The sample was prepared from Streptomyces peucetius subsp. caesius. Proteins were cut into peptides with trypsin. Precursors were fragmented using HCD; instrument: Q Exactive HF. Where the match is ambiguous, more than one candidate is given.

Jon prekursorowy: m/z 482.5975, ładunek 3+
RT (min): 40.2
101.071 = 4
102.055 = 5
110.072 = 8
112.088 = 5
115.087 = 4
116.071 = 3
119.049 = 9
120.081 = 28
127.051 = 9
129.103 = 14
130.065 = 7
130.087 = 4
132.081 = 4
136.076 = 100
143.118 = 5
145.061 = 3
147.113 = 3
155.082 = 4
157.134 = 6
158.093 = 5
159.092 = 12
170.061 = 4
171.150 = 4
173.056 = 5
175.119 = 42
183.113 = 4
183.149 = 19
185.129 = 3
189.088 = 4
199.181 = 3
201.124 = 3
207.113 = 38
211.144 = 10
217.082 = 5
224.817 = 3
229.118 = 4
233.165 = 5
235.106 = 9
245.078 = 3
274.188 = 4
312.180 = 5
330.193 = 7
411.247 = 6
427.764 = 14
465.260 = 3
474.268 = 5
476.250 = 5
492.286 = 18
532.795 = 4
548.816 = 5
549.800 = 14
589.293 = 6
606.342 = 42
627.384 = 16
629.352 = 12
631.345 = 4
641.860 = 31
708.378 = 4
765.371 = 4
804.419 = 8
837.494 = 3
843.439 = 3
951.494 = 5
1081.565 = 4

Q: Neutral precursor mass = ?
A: By the relation M = (m/z − 1.00728) × 3, M is 1444.771 Da.

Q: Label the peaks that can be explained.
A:
175.119: y1 +R
627.384: y5
427.764: y7^2 +AR
492.286: y8^2 +E
549.800: y9^2 +D
606.342: y10^2 +L
641.860: y11^2 +A
235.106: b2 +YA
158.093: y1-NH3
837.494: y7-NH3
1081.565: y9-NH3
207.113: a2
157.134: int AL-CO
183.149: int PI-CO
185.129: int AL
201.124: int LD-CO
211.144: int PI
217.082: int DE-CO
229.118: int LD
245.078: int DE
102.055: imm. E
112.088: imm. R-NH3
136.076: imm. Y

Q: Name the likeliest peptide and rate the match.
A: YALDEARPILER
Estimated confidence: 99%
Also possible: none

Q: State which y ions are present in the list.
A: y1, y5, y7, y8, y9, y10 and y11.